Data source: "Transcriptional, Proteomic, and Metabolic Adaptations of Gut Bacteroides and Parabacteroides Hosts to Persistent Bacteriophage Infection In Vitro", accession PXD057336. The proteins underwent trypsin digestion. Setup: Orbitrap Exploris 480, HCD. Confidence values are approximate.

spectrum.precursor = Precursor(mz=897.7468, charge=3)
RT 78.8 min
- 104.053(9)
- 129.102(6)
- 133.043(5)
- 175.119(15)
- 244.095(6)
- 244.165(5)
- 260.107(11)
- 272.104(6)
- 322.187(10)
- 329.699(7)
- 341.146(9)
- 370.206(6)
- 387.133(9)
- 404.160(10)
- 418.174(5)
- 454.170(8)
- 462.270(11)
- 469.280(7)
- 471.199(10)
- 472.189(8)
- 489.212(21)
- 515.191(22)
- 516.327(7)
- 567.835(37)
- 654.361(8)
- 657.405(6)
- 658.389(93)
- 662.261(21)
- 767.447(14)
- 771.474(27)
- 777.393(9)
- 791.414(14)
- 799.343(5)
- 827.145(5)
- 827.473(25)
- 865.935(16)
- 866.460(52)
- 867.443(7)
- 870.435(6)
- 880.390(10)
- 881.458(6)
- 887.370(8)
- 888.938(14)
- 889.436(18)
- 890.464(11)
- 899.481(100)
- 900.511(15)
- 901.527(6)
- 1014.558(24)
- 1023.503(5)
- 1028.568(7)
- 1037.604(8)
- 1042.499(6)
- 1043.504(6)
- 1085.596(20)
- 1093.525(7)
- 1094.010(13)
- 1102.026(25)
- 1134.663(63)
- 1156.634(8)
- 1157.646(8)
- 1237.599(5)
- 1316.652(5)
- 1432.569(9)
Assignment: GTMQAPDGSVSGSAEC[+57.0215]AANELPVSSIR
Confidence: good
Modifications: carbamidomethylation on C16
Elemental formula: C108H179N33O43S2
Precursor error: -3.4 ppm
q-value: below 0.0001
Organism: Bacteroides intestinalis
Order not shown by the fragments: G1-Q4, P6-E15, P22-V23, S24-I26
Assigned peaks: 658.389 [y_6], 771.474 [y_7], 1102.026 [y_22^2+], 1014.558 [y_9], 489.212 [b_5], 1085.596 [y_10], 900.511 [y_8], 175.119 [y_1], 462.270 [y_4], 471.199 [b_5-H2O], 341.146 [internal-APDG], 104.053 [Imm-M], 472.189 [b_5-NH3], 1157.646 [y_11 iso1], 1156.634 [y_11], 329.699 [y_6^2+], 272.104 [b_3-H2O], 133.043 [Imm-C(cam)], 1316.652 [y_12], 418.174 [b_4]